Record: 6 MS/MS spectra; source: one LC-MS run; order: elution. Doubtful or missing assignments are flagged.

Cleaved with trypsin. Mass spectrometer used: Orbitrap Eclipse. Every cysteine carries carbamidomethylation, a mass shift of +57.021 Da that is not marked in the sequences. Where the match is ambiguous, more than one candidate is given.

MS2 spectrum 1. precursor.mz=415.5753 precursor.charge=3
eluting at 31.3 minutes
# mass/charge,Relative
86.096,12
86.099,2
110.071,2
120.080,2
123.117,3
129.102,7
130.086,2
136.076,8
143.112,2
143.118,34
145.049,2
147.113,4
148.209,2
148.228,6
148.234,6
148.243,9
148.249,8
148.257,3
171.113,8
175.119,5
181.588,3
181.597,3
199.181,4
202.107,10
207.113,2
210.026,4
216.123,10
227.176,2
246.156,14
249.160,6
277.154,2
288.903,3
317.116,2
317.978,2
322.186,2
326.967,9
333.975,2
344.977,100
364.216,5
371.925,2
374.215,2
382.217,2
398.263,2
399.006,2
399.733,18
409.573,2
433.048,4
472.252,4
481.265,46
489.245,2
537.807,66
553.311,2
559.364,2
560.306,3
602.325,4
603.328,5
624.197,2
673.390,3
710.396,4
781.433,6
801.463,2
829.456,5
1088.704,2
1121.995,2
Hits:
1) GILYAVRPEAR: 0.98
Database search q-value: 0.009
Annotated peaks: 86.096 is immonium L/I, 136.076 is immonium Y, 143.118 is a2, 171.113 is b2, 175.119 is y1, 199.181 is int IL-CO, 227.176 is int IL, 246.156 is y2, 249.160 is int LY-CO, 277.154 is int LY, 364.216 is y6++, 399.733 is y7++, 409.573 is prec-H2O+++, 472.252 is y4, 481.265 is y8++, 537.807 is y9++, 710.396 is y6-NH3, 781.433 is y7-NH3

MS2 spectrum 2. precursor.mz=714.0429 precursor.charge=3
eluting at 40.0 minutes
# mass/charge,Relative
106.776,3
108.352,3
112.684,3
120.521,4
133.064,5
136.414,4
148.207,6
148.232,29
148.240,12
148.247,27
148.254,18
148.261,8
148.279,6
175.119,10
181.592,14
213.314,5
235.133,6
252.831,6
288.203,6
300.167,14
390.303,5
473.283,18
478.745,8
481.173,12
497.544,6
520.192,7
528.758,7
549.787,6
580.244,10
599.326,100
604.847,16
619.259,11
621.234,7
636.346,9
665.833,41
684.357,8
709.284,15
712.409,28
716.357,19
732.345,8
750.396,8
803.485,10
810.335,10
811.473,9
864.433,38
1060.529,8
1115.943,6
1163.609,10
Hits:
1) VPHGVTVISESGINNYGQIR: 0.90
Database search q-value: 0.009
Annotated peaks: 175.119 is y1, 288.203 is y2, 473.283 is y4, 636.346 is y5, 750.396 is y6, 803.485 is b8, 864.433 is y7, 1163.609 is b12

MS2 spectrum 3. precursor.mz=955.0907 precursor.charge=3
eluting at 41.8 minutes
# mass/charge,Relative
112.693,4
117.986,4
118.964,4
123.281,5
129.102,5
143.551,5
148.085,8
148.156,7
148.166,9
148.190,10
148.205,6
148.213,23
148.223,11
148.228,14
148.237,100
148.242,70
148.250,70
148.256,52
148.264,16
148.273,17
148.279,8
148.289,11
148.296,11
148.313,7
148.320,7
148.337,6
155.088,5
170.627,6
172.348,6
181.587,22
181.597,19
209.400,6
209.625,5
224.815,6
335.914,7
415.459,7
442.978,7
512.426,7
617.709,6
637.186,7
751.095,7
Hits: no peptide assigned

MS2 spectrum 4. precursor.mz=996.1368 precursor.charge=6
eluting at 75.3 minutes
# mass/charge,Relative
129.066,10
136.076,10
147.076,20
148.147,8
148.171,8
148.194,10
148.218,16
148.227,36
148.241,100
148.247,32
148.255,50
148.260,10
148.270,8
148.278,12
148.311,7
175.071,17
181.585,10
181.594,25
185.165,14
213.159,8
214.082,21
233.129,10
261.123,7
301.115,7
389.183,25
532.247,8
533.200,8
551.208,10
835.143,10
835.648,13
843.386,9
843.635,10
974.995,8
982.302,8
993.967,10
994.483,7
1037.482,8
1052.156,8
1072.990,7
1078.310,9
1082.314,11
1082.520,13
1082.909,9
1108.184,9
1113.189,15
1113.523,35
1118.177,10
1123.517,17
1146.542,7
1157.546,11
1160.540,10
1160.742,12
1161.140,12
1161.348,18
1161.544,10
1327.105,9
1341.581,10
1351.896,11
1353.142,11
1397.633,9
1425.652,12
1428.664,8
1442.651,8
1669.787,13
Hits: unknown

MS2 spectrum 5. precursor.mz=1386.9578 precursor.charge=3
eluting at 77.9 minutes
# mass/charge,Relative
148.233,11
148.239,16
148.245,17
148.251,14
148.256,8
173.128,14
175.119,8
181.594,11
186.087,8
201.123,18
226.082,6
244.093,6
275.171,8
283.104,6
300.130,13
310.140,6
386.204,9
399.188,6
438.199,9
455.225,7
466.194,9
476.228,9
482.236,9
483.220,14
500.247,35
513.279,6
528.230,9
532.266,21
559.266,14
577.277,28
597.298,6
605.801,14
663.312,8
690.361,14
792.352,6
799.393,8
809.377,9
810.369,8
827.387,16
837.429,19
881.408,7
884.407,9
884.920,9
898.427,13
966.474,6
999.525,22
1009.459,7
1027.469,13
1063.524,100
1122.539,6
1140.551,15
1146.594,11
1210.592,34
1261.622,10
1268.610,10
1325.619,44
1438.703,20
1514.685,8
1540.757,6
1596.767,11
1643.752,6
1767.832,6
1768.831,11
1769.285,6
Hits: no peptide assigned

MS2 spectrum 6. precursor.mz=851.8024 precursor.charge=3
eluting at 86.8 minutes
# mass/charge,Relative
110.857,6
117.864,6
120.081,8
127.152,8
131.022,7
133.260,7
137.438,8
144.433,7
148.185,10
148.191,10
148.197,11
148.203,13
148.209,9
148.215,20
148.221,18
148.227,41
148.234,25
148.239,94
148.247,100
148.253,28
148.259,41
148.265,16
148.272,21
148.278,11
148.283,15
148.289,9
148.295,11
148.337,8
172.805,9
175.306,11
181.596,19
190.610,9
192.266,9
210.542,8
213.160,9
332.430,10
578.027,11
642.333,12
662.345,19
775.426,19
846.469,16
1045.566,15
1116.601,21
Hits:
1) VIAPYPLSTPVADIAAQALSTEGIR: 0.90
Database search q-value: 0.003
Annotated peaks: 213.160 is b2, 662.345 is y6, 775.426 is y7, 846.469 is y8, 1045.566 is y10, 1116.601 is y11